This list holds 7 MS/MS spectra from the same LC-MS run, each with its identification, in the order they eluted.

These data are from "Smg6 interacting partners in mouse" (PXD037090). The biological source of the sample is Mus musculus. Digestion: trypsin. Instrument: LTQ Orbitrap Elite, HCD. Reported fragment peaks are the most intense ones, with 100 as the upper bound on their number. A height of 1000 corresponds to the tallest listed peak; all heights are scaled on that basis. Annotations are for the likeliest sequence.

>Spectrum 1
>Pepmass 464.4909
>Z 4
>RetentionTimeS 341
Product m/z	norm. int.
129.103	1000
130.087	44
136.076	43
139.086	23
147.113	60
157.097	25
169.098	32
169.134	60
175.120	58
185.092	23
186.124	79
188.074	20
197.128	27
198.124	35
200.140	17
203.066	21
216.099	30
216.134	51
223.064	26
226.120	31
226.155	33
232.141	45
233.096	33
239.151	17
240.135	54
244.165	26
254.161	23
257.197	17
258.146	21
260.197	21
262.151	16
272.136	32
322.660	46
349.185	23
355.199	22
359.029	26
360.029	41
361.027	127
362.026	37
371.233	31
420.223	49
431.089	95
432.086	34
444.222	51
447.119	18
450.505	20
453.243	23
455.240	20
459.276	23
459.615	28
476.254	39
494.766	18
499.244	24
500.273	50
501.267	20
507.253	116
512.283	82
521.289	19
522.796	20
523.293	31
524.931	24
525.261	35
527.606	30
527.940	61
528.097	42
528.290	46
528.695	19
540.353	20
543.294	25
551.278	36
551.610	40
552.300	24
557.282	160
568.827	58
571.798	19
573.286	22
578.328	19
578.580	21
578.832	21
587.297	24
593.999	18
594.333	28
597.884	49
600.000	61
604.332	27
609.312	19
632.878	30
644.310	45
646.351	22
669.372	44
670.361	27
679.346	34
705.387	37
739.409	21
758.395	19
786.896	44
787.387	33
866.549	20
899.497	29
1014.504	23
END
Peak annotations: y1 = 175.12; y2 = 262.15; y4 = 420.22; y5 = 507.25; y6 = 644.31; y6²⁺ = 322.66; y9 = 1014.50; y10²⁺ = 571.80; y12²⁺ = 679.35; y14²⁺ = 786.90; y14³⁺ = 524.93; y15³⁺ = 557.28; b2 = 186.12; y9-NH3²⁺ = 499.24; b2-NH3 = 169.10; b9-H2O²⁺ = 476.25; y14³⁺ iso1 = 525.26
Call: GKPSQSQKQELHSGTSR
Estimated probability: 0.99
Mods: none
Calculated mass: 1853.9344 Da
Explained intensity: 19%
Taxon: Mus musculus

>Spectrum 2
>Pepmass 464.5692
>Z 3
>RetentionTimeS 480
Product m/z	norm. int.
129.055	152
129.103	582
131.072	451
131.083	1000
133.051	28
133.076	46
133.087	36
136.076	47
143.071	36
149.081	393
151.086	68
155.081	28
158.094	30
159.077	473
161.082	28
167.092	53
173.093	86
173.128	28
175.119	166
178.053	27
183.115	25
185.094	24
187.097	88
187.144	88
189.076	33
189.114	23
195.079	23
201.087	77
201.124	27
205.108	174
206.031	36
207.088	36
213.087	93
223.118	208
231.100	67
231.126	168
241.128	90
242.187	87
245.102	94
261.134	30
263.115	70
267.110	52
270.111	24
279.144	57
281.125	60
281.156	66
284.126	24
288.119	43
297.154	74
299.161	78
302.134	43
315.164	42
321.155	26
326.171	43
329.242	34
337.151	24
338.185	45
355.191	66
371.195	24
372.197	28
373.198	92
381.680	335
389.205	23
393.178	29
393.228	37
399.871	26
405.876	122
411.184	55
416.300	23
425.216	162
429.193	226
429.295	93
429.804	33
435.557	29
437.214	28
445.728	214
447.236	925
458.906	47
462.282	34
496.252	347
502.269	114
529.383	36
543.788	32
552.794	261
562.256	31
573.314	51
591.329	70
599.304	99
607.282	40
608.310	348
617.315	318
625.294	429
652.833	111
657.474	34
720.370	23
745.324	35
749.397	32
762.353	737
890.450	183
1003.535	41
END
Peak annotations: y1 = 175.12; y2 = 338.19; y3 = 425.22; y4 = 496.25; y5 = 625.29; y6 = 762.35; y6²⁺ = 381.68; y7 = 890.45; y7²⁺ = 445.73; y8 = 1003.54; y8²⁺ = 502.27; y9²⁺ = 552.79; y10²⁺ = 617.32; y11²⁺ = 652.83; y11³⁺ = 435.56; b2 = 159.08; b3 = 288.12; y1-NH3 = 158.09; y2-NH3 = 321.16; y2-NH3²⁺ = 161.08; y5-H2O = 607.28; y6-NH3 = 745.32; y7-NH3²⁺ = 437.21; y9-H2O²⁺ = 543.79; y10-H2O²⁺ = 608.31; b3-H2O = 270.11; b7-H2O = 749.40; a2 = 131.08; internal AE-CO = 173.09; internal AE = 201.09; internal ET-H2O = 213.09; internal ET = 231.10; internal LK = 242.19; internal HE = 267.11; internal AET-H2O = 284.13; internal AET = 302.13; immonium Y = 136.08
Call: SAETLKHEASYR
Estimated probability: 0.99
Mods: none
Calculated mass: 1390.6841 Da
Explained intensity: 51%
Taxon: Mus musculus

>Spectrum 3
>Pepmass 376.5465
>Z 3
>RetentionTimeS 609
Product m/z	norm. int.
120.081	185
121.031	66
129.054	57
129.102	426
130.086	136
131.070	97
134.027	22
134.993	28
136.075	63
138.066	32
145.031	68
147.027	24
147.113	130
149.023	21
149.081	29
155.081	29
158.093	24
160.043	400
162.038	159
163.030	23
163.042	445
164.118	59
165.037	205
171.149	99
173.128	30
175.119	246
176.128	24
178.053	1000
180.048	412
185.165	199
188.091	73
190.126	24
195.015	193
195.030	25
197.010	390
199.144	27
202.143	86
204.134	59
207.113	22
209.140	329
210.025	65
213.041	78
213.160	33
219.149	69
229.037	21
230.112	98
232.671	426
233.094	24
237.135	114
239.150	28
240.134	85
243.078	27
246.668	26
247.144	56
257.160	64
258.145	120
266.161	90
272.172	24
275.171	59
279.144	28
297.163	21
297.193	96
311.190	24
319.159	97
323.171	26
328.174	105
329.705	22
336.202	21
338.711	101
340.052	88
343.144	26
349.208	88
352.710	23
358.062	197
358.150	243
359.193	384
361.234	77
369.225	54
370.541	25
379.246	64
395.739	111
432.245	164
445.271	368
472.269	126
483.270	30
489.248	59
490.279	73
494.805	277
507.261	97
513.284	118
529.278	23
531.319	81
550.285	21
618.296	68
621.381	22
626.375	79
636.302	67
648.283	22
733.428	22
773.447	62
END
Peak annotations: y1 = 147.11; y2 = 275.17; y4 = 507.26; y5 = 636.30; b2 = 266.16; b3 = 379.25; b3²⁺ = 190.13; b4²⁺ = 246.67; b5²⁺ = 311.19; y1-H2O = 129.10; y1-NH3 = 130.09; y2-H2O = 257.16; y2-NH3 = 258.15; y3-NH3 = 359.19; y4-H2O = 489.25; y5-H2O = 618.30; b3-H2O = 361.23; prec-H2O³⁺ = 370.54
Call: HKLLEMTQK
Estimated probability: 0.90
Mods: none
Calculated mass: 1126.6169 Da
Explained intensity: 17%
Taxon: Mus musculus

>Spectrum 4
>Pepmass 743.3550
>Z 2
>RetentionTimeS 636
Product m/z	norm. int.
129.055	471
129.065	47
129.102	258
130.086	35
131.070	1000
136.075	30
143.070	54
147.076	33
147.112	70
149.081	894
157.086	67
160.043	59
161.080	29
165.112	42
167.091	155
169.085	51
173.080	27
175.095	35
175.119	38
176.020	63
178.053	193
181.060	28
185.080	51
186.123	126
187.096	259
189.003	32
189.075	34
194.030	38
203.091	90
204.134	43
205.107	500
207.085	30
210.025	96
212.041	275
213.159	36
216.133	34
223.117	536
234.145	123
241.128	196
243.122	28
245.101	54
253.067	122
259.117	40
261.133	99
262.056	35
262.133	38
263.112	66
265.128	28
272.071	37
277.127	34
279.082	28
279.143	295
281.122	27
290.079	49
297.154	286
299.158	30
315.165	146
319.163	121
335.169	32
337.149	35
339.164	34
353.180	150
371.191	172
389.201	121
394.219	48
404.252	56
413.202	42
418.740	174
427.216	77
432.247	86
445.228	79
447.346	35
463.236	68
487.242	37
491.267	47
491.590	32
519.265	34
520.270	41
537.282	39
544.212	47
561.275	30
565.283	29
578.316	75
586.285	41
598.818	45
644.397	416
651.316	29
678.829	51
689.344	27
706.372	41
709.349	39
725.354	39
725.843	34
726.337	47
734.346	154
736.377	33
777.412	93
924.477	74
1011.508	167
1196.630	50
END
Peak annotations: y1 = 147.11; y2 = 234.15; y4 = 404.25; y6 = 578.32; y7 = 706.37; y8 = 777.41; y9 = 924.48; y10 = 1011.51; y12 = 1196.63; y12²⁺ = 598.82; y13²⁺ = 678.83; b2 = 290.08; y1-H2O = 129.10; y1-NH3 = 130.09; y2-H2O = 216.13; y7-NH3 = 689.34; b2-H2O = 272.07; b5-H2O = 544.21; prec-H2O²⁺ = 734.35
Call: EC[Carbamidomethyl]GKSFAQSSGLSK
Estimated probability: 0.90
Mods: carbamidomethylation on C2
Calculated mass: 1484.6929 Da
Explained intensity: 14%
Taxon: Mus musculus

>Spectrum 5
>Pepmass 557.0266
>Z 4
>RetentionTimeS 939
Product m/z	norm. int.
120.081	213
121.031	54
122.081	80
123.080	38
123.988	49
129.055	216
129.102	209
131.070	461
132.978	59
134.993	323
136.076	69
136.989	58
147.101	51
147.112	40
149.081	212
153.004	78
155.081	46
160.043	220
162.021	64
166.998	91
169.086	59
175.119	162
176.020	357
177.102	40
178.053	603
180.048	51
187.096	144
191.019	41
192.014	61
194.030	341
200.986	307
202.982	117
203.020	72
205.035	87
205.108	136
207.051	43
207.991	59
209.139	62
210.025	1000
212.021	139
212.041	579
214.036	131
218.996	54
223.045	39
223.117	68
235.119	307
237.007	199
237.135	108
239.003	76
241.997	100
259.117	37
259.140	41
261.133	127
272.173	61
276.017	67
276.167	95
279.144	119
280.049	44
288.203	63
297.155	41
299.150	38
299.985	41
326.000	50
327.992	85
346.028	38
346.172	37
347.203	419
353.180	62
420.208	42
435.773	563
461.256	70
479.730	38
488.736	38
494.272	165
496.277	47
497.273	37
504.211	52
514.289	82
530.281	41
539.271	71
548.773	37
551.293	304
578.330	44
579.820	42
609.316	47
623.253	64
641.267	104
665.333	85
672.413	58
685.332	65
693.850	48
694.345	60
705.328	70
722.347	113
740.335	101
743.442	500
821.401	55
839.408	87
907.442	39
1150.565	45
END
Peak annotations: y1 = 175.12; y2 = 276.17; y3 = 347.20; y4 = 494.27; y5 = 551.29; y6 = 665.33; y9 = 907.44; y11 = 1150.57; y13²⁺ = 693.85; b2 = 235.12; b6 = 641.27; b7 = 740.34; b8 = 839.41; b8²⁺ = 420.21; b9²⁺ = 488.74; y2-NH3 = 259.14; y7-NH3 = 705.33; y13-NH3²⁺ = 685.33; b6-H2O = 623.25; b8-H2O = 821.40; b9-H2O²⁺ = 479.73; internal PGSFD = 504.21; immonium F = 120.08; y13²⁺ iso1 = 694.35
Call: HPGSFDVVHVKDANGNGFATR
Estimated probability: 0.99
Mods: none
Calculated mass: 2224.0774 Da
Explained intensity: 21%
Taxon: Mus musculus

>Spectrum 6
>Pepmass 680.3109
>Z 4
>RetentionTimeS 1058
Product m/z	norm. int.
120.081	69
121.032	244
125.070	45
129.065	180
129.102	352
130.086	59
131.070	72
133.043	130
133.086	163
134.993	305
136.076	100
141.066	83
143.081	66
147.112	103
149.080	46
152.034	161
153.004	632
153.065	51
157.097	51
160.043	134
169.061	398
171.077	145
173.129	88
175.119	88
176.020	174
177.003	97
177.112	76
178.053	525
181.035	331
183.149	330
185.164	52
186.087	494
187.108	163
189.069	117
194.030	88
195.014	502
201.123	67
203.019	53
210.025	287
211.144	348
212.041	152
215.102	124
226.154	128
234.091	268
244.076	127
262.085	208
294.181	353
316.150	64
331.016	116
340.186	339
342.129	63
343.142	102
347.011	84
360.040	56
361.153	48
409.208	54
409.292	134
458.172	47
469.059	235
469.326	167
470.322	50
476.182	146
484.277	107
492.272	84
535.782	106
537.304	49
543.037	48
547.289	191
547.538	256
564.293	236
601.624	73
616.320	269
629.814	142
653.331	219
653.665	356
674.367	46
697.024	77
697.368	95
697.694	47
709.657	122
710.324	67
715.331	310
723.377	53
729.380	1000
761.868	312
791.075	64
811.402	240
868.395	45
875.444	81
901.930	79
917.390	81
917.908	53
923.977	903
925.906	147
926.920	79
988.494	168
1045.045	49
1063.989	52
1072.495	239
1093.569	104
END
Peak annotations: y1 = 147.11; y2 = 294.18; y3 = 409.21; y4 = 537.30; y5 = 674.37; y8 = 988.49; y15²⁺ = 901.93; y15³⁺ = 601.62; y18²⁺ = 1072.50; y18³⁺ = 715.33; b2 = 262.09; b3 = 361.15; b4 = 476.18; y1-H2O = 129.10; y1-NH3 = 130.09; y18-NH3²⁺ = 1063.99; b2-H2O = 244.08; b3-H2O = 343.14; b4-H2O = 458.17; a1 = 133.04; a2 = 234.09; immonium F = 120.08
Call: C[Carbamidomethyl]TVDVPEDLREAC[Carbamidomethyl]ANENAHKDFK
Estimated probability: 0.99
Mods: carbamidomethylation on C1 and carbamidomethylation on C13
Calculated mass: 2717.2174 Da
Explained intensity: 18%
Taxon: Mus musculus

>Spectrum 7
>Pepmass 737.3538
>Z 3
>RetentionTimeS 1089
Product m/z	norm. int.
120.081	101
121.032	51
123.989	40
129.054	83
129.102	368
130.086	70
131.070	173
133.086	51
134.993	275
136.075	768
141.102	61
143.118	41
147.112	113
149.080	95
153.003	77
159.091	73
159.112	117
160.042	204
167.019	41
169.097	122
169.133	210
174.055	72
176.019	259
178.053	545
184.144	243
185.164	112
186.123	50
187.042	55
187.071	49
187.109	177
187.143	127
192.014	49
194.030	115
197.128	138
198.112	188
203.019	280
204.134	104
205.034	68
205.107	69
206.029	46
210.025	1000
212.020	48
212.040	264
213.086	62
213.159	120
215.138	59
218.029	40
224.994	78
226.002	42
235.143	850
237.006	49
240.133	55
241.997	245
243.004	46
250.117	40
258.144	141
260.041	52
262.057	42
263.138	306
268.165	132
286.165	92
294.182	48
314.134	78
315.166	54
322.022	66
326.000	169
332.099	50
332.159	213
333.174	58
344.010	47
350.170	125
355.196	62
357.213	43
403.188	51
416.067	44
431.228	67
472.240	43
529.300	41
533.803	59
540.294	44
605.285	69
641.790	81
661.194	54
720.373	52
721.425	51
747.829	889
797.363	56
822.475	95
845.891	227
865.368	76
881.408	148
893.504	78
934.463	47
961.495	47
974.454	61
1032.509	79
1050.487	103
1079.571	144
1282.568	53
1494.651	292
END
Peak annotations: y1 = 147.11; y2 = 204.13; y3 = 333.17; y6 = 605.29; y8 = 865.37; y10 = 1050.49; y12 = 1282.57; y12²⁺ = 641.79; y14 = 1494.65; y14²⁺ = 747.83; y15²⁺ = 797.36; y16²⁺ = 845.89; y17²⁺ = 881.41; y19²⁺ = 974.45; b2 = 263.14; b3 = 350.17; y1-H2O = 129.10; y1-NH3 = 130.09; y2-H2O = 186.12; y2-NH3 = 187.11; y3-H2O = 315.17; b3-H2O = 332.16; b4-H2O = 431.23; a2 = 235.14; internal SVA-H2O = 240.13; internal SVA = 258.14; internal VAP = 268.17; internal PDT = 314.13; internal SVAP = 355.20; internal VSVA = 357.21; immonium Y = 136.08
Call: YVSVAPVPDTMGKEMGSQEGK
Estimated probability: 0.99
Mods: none
Calculated mass: 2209.0395 Da
Explained intensity: 43%
Taxon: Mus musculus
Probably mixed in: TLKGETTTEAVDAATAEKVFK, charge 3, m/z 737.39; its peaks: b2 = 215.14; y2 = 294.18; b5 = 529.30; y6 = 721.43; y8 = 893.50; y10 = 1079.57